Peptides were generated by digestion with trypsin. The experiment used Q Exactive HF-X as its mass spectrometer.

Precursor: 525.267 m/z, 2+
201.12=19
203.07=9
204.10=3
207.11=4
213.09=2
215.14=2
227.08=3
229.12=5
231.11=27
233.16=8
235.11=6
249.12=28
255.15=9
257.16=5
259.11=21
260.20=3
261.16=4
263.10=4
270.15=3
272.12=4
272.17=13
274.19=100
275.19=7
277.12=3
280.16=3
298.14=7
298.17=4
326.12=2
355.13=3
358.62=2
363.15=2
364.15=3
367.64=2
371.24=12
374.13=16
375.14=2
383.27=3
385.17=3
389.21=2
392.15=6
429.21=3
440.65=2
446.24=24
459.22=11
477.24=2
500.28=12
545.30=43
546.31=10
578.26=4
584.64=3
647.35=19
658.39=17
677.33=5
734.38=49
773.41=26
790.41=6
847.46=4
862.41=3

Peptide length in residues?
Its length is 9 residues.

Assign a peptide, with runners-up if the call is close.
EFDIVGDVR (very strong, 99%)

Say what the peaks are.
internal-DI = 229.12, a2 = 249.12, y2-NH3 = 257.16, b2-H2O = 259.11, y2 = 274.19, b2 = 277.12, a3 = 364.15, b3-H2O = 374.13, y3 = 389.21, b3 = 392.15, y4-NH3 = 429.21, y4 = 446.24, y5 = 545.30, y6 = 658.39, y7 = 773.41

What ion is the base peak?
Ion y2 is the peak at m/z 274.19: the last 2 residues (VR), charge 1+.

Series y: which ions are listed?
y2, y3, y4, y5, y6 and y7.